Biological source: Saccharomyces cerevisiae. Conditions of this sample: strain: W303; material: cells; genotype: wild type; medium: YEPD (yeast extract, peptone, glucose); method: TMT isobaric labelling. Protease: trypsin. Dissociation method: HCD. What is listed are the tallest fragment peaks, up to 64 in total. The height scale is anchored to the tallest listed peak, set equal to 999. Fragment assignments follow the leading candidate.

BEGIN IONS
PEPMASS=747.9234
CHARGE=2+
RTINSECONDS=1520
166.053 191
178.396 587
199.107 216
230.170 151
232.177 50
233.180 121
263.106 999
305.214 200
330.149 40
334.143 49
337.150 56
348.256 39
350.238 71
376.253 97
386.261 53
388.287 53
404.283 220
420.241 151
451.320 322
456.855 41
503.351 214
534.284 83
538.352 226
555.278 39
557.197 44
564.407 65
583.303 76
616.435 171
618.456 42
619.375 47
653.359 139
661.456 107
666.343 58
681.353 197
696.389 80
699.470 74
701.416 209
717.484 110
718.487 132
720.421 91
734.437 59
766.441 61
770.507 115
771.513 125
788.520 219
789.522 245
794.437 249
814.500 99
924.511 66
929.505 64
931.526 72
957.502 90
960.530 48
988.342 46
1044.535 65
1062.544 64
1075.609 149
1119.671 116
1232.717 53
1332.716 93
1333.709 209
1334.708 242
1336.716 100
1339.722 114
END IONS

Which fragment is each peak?
451.320 → y1
538.352 → y2
701.416 → y3
814.500 → y4
1075.609 → y6
420.241 → b1
534.284 → b2
681.353 → b3
794.437 → b4
957.502 → b5
1044.535 → b6
653.359 → a3
766.441 → a4
929.505 → a5
305.214 → tag ion

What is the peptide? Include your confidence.
(tmtpro)-DNFLYSK(tmtpro)
Estimated confidence: 99%

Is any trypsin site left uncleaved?
No, none.

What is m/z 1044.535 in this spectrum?
Peak at m/z 1044.535, assigned b6: the first 6 residues (DNFLYS), charge 1+.